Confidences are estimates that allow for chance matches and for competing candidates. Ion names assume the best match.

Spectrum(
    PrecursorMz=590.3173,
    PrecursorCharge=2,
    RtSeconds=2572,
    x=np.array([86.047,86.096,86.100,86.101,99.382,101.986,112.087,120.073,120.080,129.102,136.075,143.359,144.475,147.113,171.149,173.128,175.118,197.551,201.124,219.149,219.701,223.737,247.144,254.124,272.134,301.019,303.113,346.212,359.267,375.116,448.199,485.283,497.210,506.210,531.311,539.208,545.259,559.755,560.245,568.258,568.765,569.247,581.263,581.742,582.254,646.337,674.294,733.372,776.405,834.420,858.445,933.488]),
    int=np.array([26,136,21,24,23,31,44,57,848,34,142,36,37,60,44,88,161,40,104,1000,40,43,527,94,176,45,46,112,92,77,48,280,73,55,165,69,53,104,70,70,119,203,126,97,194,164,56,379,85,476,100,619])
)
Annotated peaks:
147.11  y1 +K
359.27  y3 +VL
531.31  y5 +GD
646.34  y6 +N[+0.9840]
733.37  y7 +S
834.42  y8 +T
933.49  y9 +V
247.14  b2 +FV
346.21  b3 +V
129.10  y1-H2O
219.15  a2
173.13  int. VT-CO
201.12  int. VT
375.12  int. SN[+0.9840]GD
86.10  L/I immonium
120.08  F immonium
ID: FVVTSN[+0.9840]GDVLK (confidence 99%)
Mods: deamidation on N6; Formula: C53H86N12O18; Matched intensity: 62%; Bonds covered: 7 of 10; Observed mass: 1178.620 Da; Order not fixed by the main ion series: F1-V2, G7-D8, V9-L10

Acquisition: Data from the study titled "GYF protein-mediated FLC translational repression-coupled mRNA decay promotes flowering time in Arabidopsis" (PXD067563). The analysed material came from Arabidopsis thaliana. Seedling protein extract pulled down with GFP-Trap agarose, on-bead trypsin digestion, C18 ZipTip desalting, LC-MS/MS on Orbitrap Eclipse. The peptides result from digestion with trypsin. Fragmentation was carried out by HCD, with Orbitrap Eclipse as the instrument.